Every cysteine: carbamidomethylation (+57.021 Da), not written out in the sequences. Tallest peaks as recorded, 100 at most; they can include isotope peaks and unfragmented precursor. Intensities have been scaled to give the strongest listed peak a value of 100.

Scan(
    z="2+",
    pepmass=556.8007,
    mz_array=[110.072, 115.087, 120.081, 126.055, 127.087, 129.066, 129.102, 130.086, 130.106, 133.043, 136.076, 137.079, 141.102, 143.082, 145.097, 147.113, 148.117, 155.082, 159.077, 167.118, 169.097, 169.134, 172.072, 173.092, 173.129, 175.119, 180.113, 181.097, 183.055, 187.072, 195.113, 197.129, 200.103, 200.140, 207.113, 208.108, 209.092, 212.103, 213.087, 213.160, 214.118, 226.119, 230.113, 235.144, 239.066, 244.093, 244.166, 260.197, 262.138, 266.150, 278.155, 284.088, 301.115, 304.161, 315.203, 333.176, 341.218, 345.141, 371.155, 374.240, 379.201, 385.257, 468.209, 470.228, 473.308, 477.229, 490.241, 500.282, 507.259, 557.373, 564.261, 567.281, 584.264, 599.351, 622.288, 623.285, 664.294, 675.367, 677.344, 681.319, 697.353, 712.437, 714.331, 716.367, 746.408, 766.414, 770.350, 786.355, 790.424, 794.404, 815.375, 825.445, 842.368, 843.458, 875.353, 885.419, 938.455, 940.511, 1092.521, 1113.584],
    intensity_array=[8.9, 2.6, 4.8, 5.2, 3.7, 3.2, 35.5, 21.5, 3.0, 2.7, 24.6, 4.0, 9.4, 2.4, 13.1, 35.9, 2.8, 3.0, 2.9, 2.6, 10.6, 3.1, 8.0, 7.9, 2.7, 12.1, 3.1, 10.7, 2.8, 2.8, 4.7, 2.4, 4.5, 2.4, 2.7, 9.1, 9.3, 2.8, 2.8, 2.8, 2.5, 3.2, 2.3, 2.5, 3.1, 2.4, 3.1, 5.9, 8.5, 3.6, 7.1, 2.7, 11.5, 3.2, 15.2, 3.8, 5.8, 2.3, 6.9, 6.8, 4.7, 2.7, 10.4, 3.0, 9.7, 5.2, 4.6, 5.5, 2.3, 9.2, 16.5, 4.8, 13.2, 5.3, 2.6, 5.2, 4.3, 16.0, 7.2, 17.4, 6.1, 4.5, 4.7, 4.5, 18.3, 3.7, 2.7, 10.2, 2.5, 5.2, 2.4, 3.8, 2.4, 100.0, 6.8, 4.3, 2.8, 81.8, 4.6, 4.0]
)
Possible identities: {"ATPPASDVNIK": "99%"}
Mods: none
Elemental formula: C48H81N13O17
Mass error: -0.4 ppm
Intensity explained: 54%
From protein: SFRICE_010831 (SFRICE_010831, A0A2H1V8U8)
Organism: Spodoptera frugiperda
Order not fixed by the main ion series: A1-T2, S6-D7
Marked peaks:
y1-H2O: 129.102
y1-NH3: 130.086
y1-H2O M+1: 130.106
PA-CO internal: 141.102
a2: 145.097
y1: 147.113
y1 M+1: 148.117
b2-H2O: 155.082
AS internal: 159.077
PP-CO internal: 167.118
PA internal: 169.097
b2: 173.092
PP internal: 195.113
VN internal: 214.118
y2: 260.197
PPA internal: 266.150
PASD internal: 371.155
y3: 374.240
PPASD internal: 468.209
PASDV internal: 470.228
y4: 473.308
b6-H2O: 507.259
PPASDV internal: 567.281
PASDVN internal: 584.264
b7-H2O: 622.288
y6: 675.367
y7: 746.408
y8-H2O: 825.445
y8: 843.458
y9: 940.511

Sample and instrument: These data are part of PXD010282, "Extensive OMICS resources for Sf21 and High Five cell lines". The study's record names Spodoptera frugiperda and Trichoplusia ni. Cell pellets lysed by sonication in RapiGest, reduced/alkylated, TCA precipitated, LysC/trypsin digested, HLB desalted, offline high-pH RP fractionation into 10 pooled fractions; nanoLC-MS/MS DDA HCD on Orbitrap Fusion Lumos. Conditions of this sample: strain: Sf21; material: cells; extract: tryptic peptides, high pH reversed-phase prefractionated; method: MaxQuant Andromeda peak list, HCD FTMS. The sample was digested using trypsin. Fragment peaks have been charge-reduced to 1+ wherever their charge could be determined.